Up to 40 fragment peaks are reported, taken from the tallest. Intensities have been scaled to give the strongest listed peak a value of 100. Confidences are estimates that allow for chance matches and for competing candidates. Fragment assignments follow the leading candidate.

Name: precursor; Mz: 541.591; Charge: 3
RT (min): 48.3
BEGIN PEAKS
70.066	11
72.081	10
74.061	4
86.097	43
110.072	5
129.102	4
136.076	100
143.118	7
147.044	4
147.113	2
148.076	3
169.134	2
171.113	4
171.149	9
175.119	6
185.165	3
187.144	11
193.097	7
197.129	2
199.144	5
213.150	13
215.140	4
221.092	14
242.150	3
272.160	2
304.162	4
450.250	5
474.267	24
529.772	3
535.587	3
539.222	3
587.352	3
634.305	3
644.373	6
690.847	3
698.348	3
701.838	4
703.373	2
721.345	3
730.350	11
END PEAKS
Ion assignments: 175.119: y1, 304.162: y2, 474.267: y4, 587.352: y5, 644.373: y6, 529.772: y10^2, 701.838: y13^2, 730.350: y14^2, 221.092: b2, 721.345: y14-H2O^2, 193.097: a2, 535.587: precursor-H2O^3, 143.118: internal GL-CO, 171.113: internal GL, 74.061: T immonium, 86.097: L/I immonium, 110.072: H immonium, 136.076: Y immonium
Candidate: YGTNEHGGYGLGIER - very strong, 99%
Formula: C70H103N21O24
Monoisotopic mass: 1621.7485 Da
Cleavages seen: 8 of 14
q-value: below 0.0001
Source protein: asparagine--tRNA ligase (CNAG_02418, J9VPU9)
Residues: 560-574
Measured neutral mass: 1621.751 Da
Order not shown by the fragments: T3-E5, H6-Y9, G12-I13

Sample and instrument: The origin of the sample is Cryptococcus neoformans VNI. Cells were broken by bead beating in lysis buffer and the cytoplasmic extract was cleaned on a concentrator gel. Proteins were reduced, alkylated and digested in-gel with trypsin. Label-free nanoLC-MS/MS was run on an EASY-nLC1000 with a Q Exactive HF. Experimental condition: strain: clinical isolate 2807 (VNI); material: cytoplasmic protein extract of yeast cells; medium: minimal medium. Enzymatic digestion was performed using trypsin. Spectra were acquired on Q Exactive HF.